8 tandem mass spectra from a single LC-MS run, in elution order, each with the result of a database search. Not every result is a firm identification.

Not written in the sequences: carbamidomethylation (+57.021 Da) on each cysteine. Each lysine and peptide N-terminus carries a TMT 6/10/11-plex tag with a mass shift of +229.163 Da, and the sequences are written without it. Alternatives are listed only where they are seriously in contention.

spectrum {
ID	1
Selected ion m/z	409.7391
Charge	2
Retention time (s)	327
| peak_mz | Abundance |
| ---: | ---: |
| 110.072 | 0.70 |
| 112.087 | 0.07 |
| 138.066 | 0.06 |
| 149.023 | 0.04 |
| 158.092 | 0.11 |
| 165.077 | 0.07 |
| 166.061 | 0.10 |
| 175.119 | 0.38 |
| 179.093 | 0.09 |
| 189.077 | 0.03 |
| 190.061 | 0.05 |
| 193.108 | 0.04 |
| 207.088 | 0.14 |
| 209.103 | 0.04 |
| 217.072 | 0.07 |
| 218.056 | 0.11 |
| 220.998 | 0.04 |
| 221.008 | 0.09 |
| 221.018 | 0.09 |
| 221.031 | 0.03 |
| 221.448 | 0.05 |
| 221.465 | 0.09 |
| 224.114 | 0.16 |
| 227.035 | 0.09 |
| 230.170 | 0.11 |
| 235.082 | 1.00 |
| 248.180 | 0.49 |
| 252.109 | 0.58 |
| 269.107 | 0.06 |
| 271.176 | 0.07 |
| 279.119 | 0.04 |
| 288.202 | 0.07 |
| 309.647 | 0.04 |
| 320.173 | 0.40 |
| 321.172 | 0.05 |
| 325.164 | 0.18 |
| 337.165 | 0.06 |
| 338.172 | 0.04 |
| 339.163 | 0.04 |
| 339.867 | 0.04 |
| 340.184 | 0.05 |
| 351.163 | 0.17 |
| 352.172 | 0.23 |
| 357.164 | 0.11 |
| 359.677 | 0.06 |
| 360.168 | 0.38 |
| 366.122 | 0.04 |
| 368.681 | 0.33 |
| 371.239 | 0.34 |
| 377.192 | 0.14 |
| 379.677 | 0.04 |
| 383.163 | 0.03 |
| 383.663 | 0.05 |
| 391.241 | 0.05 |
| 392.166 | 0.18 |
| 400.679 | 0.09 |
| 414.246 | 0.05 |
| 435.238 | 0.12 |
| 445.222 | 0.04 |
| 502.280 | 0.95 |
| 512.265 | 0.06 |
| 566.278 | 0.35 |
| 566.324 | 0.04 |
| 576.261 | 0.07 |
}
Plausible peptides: no reliable match

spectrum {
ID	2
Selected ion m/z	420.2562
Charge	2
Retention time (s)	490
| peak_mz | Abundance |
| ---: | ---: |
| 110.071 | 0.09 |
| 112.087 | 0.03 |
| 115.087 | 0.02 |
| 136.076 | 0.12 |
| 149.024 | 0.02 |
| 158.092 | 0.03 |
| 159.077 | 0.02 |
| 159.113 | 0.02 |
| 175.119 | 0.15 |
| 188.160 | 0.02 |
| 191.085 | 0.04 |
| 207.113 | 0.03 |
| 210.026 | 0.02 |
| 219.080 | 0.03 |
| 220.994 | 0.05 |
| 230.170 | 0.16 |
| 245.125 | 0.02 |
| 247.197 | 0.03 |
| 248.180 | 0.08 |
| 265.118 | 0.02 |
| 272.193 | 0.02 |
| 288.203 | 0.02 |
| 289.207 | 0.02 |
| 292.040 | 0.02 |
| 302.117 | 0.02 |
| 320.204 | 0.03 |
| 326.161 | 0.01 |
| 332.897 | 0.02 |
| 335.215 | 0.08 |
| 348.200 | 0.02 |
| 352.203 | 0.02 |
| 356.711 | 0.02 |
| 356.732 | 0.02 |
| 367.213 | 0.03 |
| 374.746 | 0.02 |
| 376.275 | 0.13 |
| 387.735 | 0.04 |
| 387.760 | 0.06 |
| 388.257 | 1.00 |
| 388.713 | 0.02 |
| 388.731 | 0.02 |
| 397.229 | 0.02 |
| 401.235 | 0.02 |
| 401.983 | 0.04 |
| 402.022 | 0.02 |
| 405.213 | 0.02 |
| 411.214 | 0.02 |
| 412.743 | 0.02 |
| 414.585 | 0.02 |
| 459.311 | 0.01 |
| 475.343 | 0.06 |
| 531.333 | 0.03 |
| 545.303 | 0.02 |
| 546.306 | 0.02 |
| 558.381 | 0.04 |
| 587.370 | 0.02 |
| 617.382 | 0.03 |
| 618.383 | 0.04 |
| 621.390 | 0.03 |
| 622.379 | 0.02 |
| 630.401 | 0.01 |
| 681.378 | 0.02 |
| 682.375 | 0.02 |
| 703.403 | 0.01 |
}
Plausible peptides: not identified

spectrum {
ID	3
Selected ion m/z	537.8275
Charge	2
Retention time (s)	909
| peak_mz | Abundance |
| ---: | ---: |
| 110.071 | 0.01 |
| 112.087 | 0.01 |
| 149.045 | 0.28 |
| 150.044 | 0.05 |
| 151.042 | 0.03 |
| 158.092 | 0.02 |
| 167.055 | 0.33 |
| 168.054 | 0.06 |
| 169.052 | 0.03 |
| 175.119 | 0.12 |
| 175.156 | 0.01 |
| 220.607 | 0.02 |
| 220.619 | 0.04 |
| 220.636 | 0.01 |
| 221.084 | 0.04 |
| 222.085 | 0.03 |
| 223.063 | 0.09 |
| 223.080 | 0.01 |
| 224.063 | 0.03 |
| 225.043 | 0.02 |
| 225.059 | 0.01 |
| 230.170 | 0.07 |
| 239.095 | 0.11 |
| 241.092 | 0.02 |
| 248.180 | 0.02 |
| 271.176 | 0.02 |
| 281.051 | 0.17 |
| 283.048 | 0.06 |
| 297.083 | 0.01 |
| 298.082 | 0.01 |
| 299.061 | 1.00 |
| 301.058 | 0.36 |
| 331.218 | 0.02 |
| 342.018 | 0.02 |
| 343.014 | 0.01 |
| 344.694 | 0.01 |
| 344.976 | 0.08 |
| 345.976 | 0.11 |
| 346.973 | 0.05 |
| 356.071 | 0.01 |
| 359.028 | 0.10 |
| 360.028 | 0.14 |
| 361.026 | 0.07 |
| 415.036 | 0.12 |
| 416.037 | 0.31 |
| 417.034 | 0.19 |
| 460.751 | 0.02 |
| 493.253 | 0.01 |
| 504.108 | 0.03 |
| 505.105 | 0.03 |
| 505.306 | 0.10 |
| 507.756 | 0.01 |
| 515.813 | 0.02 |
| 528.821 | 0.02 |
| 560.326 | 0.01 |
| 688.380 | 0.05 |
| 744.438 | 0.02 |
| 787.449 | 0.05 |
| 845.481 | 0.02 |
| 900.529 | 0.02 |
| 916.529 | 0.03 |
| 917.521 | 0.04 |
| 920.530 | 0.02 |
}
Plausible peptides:
  TGTAQVIR: 0.75
  none of these: 0.25
Marked peaks: 175.119 (y1 +R); 744.438 (y7); 331.218 (b1 +T); 560.326 (b4 +GTA); 688.380 (b5 +Q); 787.449 (b6 +V); 900.529 (b7 +I); 158.092 (y1-17); 271.176 (y2-17); 528.821 (p-18^2); 112.087 (imm. R-17); 230.170 (intact tag)

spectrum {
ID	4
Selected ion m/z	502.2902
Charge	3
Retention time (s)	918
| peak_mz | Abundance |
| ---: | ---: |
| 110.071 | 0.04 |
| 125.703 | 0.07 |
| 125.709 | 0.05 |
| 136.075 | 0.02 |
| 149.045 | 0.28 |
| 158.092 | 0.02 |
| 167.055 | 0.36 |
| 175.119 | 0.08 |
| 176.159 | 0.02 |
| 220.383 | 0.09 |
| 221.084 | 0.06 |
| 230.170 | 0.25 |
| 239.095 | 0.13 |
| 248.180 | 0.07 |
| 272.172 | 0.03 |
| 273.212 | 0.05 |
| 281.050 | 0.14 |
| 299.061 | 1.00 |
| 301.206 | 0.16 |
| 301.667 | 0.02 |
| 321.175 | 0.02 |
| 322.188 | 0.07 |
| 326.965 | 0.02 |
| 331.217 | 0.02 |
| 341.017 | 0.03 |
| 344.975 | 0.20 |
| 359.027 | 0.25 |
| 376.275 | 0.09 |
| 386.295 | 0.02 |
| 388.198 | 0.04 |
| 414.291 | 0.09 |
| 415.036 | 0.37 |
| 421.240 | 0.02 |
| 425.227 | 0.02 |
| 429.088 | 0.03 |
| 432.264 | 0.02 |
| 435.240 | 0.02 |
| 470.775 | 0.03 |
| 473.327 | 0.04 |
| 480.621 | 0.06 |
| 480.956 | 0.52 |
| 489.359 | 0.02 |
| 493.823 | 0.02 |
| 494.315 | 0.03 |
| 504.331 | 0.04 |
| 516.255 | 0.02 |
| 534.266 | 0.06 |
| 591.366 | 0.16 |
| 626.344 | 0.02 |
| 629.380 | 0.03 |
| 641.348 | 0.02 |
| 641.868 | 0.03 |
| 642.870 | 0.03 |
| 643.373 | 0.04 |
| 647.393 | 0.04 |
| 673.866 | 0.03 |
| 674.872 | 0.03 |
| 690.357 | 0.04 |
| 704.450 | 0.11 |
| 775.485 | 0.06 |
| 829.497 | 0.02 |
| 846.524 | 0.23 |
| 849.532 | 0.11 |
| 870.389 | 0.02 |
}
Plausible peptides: unidentified

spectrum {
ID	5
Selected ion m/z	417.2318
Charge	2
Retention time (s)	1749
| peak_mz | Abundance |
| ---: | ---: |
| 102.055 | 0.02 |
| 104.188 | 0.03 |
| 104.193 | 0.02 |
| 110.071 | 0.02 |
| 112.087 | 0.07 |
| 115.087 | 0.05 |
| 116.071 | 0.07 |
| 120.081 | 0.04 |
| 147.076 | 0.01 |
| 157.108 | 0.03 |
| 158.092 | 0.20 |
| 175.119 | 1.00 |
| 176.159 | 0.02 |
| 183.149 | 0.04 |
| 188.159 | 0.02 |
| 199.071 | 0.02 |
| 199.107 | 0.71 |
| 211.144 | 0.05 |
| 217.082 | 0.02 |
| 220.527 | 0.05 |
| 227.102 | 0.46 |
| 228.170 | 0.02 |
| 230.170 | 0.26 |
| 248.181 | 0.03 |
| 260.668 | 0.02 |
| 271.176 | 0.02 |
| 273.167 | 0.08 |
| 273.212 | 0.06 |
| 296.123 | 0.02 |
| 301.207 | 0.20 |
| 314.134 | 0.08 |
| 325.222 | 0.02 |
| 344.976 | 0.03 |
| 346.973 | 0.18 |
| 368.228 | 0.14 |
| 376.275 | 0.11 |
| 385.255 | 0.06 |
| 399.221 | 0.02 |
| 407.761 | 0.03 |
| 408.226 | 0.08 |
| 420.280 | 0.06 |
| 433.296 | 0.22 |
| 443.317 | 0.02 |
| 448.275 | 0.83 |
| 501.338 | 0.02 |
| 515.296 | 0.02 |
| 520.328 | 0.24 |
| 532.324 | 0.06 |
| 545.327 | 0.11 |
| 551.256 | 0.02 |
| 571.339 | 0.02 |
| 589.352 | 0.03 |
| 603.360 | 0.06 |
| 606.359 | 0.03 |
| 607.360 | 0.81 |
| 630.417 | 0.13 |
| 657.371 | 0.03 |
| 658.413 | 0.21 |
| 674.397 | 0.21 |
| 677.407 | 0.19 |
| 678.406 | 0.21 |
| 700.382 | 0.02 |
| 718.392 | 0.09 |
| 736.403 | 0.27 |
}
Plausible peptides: no confident match

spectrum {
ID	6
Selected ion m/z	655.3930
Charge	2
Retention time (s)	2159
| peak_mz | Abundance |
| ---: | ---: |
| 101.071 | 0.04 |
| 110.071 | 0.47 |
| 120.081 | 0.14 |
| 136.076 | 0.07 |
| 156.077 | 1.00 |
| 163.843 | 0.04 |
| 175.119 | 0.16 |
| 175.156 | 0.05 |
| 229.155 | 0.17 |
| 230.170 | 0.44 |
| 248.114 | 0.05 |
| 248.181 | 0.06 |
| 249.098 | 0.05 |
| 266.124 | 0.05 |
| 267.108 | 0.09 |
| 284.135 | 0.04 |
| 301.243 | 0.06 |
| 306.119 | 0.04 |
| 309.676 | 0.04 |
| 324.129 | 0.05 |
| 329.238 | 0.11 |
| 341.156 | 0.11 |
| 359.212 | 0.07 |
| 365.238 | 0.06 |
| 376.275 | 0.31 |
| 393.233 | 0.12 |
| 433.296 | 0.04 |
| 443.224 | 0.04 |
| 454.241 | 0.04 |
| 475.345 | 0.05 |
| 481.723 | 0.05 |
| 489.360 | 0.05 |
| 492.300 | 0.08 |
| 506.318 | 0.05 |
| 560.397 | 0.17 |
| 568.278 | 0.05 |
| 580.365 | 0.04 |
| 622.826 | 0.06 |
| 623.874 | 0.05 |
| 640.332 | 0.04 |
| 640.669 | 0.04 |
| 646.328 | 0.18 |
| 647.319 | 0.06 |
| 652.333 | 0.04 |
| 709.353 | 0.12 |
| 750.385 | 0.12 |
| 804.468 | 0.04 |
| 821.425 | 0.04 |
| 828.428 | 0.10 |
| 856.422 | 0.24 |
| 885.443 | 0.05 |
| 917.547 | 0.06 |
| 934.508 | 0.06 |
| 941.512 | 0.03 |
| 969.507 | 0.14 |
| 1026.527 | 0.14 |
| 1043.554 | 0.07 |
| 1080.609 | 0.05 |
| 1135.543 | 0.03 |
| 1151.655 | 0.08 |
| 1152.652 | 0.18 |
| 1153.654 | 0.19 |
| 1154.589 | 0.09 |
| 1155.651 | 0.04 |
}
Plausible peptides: unidentified

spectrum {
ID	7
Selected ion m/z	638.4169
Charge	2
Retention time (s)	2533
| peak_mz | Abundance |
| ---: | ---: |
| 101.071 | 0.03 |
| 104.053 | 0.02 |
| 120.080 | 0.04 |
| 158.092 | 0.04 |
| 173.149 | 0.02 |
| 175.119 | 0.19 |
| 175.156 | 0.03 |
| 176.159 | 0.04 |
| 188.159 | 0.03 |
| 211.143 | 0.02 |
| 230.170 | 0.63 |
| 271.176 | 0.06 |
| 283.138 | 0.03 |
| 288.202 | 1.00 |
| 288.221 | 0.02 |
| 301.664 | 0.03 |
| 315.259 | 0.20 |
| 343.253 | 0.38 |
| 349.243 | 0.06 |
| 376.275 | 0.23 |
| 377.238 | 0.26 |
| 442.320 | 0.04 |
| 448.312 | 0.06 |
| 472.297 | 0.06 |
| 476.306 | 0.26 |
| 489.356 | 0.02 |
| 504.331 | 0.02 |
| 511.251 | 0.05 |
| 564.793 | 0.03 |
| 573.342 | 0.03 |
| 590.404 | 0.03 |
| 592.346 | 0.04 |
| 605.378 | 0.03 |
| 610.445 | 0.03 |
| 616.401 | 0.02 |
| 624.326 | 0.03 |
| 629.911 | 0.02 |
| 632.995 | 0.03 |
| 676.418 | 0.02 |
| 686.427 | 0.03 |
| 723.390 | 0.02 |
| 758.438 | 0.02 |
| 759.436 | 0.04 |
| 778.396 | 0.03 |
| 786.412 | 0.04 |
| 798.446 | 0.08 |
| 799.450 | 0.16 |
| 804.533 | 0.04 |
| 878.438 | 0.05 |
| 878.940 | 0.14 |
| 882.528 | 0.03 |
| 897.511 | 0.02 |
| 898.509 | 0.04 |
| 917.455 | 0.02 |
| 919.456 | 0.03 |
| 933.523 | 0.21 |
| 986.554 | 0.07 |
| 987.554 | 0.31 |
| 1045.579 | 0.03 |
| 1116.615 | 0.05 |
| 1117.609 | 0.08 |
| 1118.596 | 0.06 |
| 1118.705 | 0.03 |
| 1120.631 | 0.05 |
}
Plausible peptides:
  LETLTLK: 0.85
  none of these: 0.15
Intensity explained: 29%
Cleavages seen: 6 of 6
Species: Oceanidesulfovibrio marinus
Marked peaks: 376.275 (y1 +K); 489.356 (y2 +L); 590.404 (y3 +T); 804.533 (y5 +TL); 343.253 (b1 +L); 472.297 (b2 +E); 573.342 (b3 +T); 686.427 (b4 +L); 315.259 (a1); 629.911 (p-17^2); 230.170 (intact tag)

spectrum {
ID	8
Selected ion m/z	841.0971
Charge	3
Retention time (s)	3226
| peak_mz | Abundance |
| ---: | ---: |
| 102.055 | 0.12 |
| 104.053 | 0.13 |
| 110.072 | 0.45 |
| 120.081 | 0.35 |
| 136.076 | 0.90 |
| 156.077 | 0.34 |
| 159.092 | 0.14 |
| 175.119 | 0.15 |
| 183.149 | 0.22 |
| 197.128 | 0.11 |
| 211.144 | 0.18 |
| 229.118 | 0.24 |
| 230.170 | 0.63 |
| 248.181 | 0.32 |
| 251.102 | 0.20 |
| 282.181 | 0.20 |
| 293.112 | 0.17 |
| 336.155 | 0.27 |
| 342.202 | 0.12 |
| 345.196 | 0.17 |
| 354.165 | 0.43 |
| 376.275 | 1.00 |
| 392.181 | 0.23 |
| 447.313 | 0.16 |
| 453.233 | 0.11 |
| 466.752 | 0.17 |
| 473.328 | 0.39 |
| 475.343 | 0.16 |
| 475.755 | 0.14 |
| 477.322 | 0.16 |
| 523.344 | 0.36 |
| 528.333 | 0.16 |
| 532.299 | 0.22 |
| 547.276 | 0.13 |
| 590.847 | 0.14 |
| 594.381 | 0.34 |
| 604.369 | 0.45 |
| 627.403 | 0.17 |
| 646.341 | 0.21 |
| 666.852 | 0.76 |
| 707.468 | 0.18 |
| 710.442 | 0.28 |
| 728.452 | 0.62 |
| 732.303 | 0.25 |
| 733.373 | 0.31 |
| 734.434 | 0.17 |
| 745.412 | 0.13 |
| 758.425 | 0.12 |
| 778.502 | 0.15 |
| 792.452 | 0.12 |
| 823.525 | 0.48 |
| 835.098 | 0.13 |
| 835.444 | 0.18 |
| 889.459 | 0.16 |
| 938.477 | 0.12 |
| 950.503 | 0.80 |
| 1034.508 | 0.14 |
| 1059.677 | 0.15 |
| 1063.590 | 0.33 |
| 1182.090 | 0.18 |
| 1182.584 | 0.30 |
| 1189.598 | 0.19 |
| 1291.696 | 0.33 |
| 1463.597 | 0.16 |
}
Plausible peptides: no peptide assigned

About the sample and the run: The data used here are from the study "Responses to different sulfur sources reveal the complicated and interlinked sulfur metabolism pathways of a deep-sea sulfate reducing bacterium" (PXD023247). The sample material stems from Oceanidesulfovibrio marinus. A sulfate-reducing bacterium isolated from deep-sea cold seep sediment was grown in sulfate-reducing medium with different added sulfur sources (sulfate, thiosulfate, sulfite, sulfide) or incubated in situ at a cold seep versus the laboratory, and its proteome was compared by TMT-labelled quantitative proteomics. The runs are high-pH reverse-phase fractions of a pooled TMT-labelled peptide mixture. Conditions of this sample: run type: fraction series; strain: CS1; material: cells. Digestion: trypsin. Precursors were fragmented using HCD; instrument: Q Exactive Plus.